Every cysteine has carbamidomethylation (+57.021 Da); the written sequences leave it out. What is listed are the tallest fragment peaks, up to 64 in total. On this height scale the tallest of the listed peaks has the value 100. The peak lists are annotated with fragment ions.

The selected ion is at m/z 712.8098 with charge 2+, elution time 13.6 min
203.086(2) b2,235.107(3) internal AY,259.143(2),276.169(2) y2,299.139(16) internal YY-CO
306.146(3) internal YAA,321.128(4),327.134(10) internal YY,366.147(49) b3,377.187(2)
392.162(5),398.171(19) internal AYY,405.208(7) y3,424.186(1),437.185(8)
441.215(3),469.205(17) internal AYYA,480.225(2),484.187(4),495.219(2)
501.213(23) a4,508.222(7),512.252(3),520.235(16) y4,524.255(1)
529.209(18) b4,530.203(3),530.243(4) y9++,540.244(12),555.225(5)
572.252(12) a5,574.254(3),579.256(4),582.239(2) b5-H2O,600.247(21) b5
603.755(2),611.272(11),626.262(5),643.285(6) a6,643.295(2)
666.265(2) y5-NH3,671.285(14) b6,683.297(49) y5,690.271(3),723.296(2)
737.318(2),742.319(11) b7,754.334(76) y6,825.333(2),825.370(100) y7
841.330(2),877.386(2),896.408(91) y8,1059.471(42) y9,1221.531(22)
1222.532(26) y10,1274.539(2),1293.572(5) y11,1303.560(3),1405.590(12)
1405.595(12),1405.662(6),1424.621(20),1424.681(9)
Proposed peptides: {"MAYYAAAYDETR": "99%"}
Mods: none; Chemical formula: C63H89N15O21S; Monoisotopic mass: 1423.6078 Da; Share of listed intensity explained: 78%; Bonds covered: 10 of 11; Protein match: Type II and III secretion system protein (Amuc_1098, B2UR39); Location: 232-243; Species: Akkermansia muciniphila; Stretches of unproven order: T11-R12

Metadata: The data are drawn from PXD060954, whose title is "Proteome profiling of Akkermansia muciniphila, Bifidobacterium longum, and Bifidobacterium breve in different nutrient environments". Sample species: Akkermansia muciniphila ATCC BAA-835. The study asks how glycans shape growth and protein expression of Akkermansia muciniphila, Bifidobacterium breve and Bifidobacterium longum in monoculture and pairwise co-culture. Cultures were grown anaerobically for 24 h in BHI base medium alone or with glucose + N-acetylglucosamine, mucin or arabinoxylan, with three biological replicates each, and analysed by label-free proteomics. The sample: strain: ATCC BAA-835; treatment: monoculture; medium: BHI base medium; material: cell pellet; time: 24 h. Proteins were subjected to digestion with trypsin. These spectra were measured on timsTOF Pro.